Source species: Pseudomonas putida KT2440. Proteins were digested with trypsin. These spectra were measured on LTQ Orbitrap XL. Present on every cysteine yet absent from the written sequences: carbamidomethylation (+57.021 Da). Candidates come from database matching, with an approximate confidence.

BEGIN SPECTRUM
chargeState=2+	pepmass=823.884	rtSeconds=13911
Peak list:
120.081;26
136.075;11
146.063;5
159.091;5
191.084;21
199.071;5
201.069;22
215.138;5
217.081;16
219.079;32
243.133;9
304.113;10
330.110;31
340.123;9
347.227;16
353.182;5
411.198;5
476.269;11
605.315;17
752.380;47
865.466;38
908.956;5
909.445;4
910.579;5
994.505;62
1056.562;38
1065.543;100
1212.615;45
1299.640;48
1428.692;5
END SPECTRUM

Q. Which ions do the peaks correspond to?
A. y3 at 347.23; y4 at 476.27; y5 at 605.32; y6 at 752.38; y7 at 865.47; y8 at 994.51; y9 at 1065.54; y10 at 1212.62; y11 at 1299.64; y12 at 1428.69; b2 at 219.08; b2-H2O at 201.07; b3-H2O at 330.11; a2 at 191.08; SE-H2O internal at 199.07; EL-CO internal at 215.14; SE internal at 217.08; EL internal at 243.13; SES internal at 304.11; imm F at 120.08

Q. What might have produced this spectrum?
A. MSESFAELFEESLK (firm, 99%)

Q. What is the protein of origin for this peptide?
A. 30S ribosomal protein S1 (rpsA, Q88M03), residues 19 to 32.

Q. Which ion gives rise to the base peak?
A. m/z 1065.543 represents y9, namely the last 9 residues (AELFEESLK), charge 1+.

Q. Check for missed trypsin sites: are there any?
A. No, none.